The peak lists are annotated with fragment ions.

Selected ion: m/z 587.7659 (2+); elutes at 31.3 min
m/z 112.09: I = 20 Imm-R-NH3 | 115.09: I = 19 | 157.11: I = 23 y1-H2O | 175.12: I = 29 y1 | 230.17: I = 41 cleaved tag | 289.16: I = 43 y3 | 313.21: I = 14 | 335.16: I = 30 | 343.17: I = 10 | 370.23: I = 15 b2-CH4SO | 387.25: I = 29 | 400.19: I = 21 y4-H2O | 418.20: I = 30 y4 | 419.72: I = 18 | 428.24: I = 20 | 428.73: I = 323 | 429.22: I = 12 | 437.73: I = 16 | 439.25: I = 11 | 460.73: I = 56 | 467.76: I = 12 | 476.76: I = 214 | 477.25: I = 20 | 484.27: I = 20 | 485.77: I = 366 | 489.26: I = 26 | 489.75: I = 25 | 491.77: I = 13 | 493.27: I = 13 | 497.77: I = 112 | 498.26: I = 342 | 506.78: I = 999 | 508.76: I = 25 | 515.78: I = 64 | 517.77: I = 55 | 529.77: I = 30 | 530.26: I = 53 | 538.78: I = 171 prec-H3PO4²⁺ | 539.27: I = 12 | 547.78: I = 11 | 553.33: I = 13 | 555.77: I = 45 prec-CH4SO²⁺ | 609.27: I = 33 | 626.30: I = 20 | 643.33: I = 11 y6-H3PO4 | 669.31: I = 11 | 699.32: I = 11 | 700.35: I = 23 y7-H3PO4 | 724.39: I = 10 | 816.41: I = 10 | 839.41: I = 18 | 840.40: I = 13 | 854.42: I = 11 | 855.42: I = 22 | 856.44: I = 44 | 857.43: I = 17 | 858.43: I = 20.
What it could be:
#1 (+229.16)-M(+15.99)GS(+79.97)REGGR (0.90)
PTMs: a TMT 6/10/11-plex tag on the N-terminus, oxidation on M1 and phosphorylation on S3; Chemical formula: C39[13C]4H77N15[15N]O18PS; Precursor error: +0.7 ppm; Share of listed intensity explained: 13%; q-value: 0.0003; Source protein: Uncharacterized protein (CHLRE_02g097227v5, A0A2K3E239); Position in protein: 144-151; Taxon: Chlamydomonas reinhardtii; Residues whose order the peaks leave open: M1-R4

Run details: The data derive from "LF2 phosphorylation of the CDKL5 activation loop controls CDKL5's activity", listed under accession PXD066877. Sampled organism(s): Chlamydomonas reinhardtii. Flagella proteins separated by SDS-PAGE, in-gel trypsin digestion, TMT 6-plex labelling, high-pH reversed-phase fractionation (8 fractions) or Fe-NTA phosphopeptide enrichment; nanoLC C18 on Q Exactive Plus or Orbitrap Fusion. The sample: method: TMT 6-plex, Q Exactive Plus. Enzyme used for proteolysis: trypsin. Fragmentation was carried out by HCD.